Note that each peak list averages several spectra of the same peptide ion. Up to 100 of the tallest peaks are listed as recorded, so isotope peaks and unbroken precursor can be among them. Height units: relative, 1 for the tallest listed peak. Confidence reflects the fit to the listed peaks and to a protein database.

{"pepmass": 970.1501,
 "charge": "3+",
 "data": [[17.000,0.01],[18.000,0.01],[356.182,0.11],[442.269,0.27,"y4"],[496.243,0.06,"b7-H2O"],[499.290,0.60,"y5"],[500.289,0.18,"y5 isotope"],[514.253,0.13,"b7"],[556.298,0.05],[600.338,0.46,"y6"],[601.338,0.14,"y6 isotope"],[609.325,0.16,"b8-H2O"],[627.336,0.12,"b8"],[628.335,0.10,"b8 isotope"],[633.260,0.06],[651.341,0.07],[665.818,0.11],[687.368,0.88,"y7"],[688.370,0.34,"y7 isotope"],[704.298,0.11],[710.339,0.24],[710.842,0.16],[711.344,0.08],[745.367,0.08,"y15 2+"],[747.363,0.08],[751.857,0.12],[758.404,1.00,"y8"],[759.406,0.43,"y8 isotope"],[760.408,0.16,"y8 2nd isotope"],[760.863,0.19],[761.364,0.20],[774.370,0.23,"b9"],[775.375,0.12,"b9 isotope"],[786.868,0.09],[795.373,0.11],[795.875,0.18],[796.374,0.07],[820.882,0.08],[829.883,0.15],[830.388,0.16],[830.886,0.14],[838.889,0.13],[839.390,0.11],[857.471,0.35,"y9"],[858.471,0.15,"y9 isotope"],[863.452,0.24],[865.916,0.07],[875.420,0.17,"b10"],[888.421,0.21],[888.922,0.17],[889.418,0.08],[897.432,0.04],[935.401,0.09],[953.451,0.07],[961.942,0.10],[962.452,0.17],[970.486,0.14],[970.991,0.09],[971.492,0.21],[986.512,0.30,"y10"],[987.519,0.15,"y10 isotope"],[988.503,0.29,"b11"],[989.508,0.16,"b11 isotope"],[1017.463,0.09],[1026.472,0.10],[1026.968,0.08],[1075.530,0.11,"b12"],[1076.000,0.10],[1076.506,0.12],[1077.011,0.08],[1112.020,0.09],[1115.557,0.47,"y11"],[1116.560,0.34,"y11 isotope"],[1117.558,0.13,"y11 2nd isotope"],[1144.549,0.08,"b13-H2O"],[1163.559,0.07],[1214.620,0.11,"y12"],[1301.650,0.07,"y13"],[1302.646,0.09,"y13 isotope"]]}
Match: AAAAAGTIM[Oxidation]TLSSWATSSVEEVASTGPGIR
ID confidence: 99%
Next best: nothing close
Intensity explained: 62%; Bond coverage: 17 of 29; Protein: Glycolate oxidase 1 (GO1, A0A3L6E0R4); Taxon: Zea mays; Residues the ladder does not order: A1-T7, S13-A15, T16-S17, P27-R30

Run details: This one is from Zea mays. Method used for fragmentation: CID.